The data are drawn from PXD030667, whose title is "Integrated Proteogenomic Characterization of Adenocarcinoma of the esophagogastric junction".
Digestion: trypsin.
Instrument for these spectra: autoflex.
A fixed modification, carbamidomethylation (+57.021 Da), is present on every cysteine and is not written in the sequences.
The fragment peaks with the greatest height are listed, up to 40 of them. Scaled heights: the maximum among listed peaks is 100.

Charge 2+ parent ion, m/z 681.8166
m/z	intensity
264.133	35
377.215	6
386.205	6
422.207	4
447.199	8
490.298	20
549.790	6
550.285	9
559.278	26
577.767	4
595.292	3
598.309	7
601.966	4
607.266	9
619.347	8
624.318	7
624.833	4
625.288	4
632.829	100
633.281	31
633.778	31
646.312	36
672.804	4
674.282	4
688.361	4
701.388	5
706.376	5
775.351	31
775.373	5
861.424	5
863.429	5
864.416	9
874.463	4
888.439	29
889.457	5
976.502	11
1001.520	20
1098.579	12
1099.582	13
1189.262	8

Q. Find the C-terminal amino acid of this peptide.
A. Arginine, R.

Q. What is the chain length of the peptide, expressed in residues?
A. 12 amino acid residues.

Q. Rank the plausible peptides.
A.
1. S[+79.9663]PPLLESPDATR (confidence 99%)

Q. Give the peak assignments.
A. 264.133 = b3-H3PO4; 377.215 = b4-H3PO4; 490.298 = b5-H3PO4; 549.790 = y10^2; 559.278 = y5; 598.309 = y11^2; 619.347 = b6-H3PO4; 632.829 = prec-H3PO4^2; 646.312 = y6; 672.804 = prec-H2O^2; 706.376 = b7-H3PO4; 775.351 = y7; 888.439 = y8; 1001.520 = y9; 1098.579 = y10; 1099.582 = y10+i

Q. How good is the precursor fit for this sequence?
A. The expected m/z is 681.8187, making the error -3.1 ppm.